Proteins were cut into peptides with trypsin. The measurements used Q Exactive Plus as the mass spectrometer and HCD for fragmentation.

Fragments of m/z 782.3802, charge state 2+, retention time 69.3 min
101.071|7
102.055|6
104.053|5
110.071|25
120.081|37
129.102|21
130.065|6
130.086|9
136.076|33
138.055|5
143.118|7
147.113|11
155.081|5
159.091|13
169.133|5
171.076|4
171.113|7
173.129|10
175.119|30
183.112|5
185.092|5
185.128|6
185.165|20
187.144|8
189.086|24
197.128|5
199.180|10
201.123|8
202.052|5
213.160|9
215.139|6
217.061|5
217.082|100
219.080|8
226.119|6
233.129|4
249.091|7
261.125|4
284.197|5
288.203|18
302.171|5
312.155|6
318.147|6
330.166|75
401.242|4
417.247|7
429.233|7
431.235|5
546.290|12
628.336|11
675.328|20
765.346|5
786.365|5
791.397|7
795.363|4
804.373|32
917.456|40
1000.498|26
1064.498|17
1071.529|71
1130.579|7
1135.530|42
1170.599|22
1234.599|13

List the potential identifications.
SELVAM[Oxidation]LEEEELR
Assignment confidence: very high

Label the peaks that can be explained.
217.082 -> b2; 330.166 -> b3; 1071.529 -> y9-CH4SO; 1135.530 -> y9; 917.456 -> y7; 804.373 -> y6; 175.119 -> y1; 1000.498 -> y8-CH4SO; 189.086 -> a2; 1170.599 -> y10-CH4SO; 185.165 -> internal LV-CO; 675.328 -> y5; 288.203 -> y2; 1064.498 -> y8; 1234.599 -> y10; 546.290 -> y4; 213.160 -> internal LV; 219.080 -> internal AM[Oxidation]; 171.113 -> internal VA; 429.233 -> b4; 417.247 -> y3; 143.118 -> internal VA-CO; 312.155 -> b3-H2O; 102.055 -> immonium E; 318.147 -> internal VAM[Oxidation]; 104.053 -> immonium M; 786.365 -> y6-H2O; 302.171 -> a3; 284.197 -> internal LVA; 431.235 -> internal LVAM[Oxidation]; 401.242 -> a4; 233.129 -> internal M[Oxidation]L-CO; 261.125 -> internal M[Oxidation]L